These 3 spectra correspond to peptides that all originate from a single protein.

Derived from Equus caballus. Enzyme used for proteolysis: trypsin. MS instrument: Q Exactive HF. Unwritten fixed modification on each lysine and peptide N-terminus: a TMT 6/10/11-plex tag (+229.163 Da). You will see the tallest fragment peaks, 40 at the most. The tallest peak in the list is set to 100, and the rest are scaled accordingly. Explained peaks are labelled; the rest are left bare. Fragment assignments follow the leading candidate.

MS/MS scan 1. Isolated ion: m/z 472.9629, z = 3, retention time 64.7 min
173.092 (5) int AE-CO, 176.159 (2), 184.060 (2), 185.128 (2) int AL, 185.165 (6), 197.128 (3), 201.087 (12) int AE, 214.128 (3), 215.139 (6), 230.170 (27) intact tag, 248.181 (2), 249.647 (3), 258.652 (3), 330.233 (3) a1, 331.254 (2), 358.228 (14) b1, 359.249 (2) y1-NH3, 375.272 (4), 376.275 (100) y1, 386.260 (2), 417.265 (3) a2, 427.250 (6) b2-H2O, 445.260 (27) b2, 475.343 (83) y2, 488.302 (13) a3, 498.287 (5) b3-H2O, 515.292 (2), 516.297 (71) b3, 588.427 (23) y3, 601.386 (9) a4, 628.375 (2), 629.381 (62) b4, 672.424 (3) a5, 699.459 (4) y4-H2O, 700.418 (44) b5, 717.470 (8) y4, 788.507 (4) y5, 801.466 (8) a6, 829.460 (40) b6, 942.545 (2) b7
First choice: QSALAELVK
Confidence: 99%

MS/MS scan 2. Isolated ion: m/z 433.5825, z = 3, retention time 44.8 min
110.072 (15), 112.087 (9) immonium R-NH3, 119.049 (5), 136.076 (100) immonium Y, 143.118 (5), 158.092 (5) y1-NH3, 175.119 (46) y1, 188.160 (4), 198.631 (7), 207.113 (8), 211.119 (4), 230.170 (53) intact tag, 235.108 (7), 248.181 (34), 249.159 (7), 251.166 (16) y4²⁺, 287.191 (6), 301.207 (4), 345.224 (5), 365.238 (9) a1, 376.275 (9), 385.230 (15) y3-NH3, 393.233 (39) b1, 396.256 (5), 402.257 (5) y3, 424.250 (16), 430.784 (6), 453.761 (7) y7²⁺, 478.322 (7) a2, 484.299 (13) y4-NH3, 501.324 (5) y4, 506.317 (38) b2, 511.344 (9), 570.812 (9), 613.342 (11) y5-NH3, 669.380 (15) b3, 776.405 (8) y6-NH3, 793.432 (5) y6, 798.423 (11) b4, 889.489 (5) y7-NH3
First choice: YLYEVARR
Confidence: 99%

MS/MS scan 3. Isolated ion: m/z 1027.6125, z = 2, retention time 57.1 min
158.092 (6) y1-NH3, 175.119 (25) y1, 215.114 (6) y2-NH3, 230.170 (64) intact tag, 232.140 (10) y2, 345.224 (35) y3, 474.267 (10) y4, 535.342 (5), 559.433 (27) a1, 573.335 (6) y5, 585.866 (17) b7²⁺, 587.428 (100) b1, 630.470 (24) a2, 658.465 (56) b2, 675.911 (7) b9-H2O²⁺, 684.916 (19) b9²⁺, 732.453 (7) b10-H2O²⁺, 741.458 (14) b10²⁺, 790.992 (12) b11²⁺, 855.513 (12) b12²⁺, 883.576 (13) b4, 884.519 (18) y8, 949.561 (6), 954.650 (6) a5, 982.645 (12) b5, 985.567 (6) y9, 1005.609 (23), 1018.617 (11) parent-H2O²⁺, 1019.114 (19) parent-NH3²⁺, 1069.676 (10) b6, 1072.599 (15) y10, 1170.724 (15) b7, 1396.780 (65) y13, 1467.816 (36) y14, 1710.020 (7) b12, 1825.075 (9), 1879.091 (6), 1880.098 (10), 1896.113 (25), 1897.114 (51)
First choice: KAPQVSTPTLVEIGR
Confidence: 99%

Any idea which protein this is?
Albumin (ALB, P35747).

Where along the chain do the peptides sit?
YLYEVARR (161-168), KAPQVSTPTLVEIGR (437-451), QSALAELVK (549-557).

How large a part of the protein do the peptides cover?
Together they cover 32 out of 607 residues (5%).